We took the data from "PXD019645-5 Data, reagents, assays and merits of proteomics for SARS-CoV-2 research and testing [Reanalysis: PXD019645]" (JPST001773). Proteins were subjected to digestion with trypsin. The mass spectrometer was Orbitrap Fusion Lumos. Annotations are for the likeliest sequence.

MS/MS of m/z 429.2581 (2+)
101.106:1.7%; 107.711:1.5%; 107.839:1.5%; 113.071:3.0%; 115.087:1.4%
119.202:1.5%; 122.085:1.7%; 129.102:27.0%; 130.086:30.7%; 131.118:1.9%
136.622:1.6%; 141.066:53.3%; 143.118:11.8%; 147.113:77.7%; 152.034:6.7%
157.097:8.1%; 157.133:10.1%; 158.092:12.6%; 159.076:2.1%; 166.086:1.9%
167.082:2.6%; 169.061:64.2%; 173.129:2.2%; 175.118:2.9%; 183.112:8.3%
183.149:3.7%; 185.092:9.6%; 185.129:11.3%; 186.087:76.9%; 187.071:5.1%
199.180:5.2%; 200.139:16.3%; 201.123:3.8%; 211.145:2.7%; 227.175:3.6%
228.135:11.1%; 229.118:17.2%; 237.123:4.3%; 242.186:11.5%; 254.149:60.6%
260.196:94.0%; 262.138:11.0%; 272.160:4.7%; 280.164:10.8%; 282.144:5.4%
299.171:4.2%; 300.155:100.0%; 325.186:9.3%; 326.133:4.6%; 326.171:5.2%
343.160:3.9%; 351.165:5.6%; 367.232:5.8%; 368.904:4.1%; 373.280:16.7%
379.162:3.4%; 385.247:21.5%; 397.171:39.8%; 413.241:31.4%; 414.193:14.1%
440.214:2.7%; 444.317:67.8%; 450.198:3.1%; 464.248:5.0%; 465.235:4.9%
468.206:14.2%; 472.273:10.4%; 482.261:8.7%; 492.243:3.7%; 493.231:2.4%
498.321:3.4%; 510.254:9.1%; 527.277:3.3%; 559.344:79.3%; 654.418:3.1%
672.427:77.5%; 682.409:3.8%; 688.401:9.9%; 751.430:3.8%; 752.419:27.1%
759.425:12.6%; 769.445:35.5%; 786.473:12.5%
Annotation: imm(K) 101.106, y1-H2O 129.102, y1-NH3 130.086, y1 147.113, int(AI-CO) 157.133, a2 158.092, int(DA-CO) 159.076, b2-NH3 169.061, int(AI) 185.129, b2 186.087, int(DA) 187.071, int(II-CO) 199.180, int(NL-CO) 200.139, int(LD-CO) 201.123, int(II) 227.175, int(NL) 228.135, int(LD) 229.118, y2-H2O 242.186, y2 260.196, b3-NH3 282.144, b3 299.171, int(LDA) 300.155, int(NLD) 343.160, y3 373.280, b4-NH3 397.171, int(LDAI) 413.241, y4 444.317, b5-NH3 468.206, y5 559.344, y6-H2O 654.418, y6 672.427, y7-NH3 769.445, y7 786.473
Peptide: ANLDAIIK 0.99
Elemental formula: C38H68N10O12 | Precursor error: -0.2 ppm | Precursor neutral mass: 856.502 Da | Stretches of unproven order: none